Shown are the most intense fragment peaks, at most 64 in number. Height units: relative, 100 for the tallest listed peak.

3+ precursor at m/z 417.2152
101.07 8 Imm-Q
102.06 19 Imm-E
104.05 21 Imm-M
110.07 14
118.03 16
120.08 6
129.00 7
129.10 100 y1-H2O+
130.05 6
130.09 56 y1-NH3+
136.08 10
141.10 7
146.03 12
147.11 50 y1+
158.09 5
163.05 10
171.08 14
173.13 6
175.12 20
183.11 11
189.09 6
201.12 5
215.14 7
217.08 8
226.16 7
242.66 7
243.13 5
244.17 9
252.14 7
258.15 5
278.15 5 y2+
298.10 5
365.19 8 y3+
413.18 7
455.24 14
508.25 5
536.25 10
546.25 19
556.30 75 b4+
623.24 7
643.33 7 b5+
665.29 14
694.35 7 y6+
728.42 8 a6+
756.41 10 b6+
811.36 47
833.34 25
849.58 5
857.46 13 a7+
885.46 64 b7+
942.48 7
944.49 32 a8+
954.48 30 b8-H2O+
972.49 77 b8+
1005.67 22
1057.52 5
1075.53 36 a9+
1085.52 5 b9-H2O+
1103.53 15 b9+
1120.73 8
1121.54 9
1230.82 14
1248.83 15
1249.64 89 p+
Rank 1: RRQDSLESMK (prob. 0.99)
Calculated mass: 1248.6245 Da | Share of listed intensity explained: 62% | Bond coverage: 6 of 9 | Source protein: Desmoplakin (Dsp, E9Q557) | Residues: 919-928 | Organism: Mus musculus | Neutral mass: 1248.624 Da | Order not shown by the fragments: R1-D4

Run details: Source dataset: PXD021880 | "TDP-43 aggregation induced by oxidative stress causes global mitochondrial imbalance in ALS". The analysed material came from Mus musculus. Protein digestion was performed with trypsin. Recorded on Q Exactive HF. These are deconvoluted peaks, so an ion of higher charge, the precursor included, can appear at its 1+ m/z.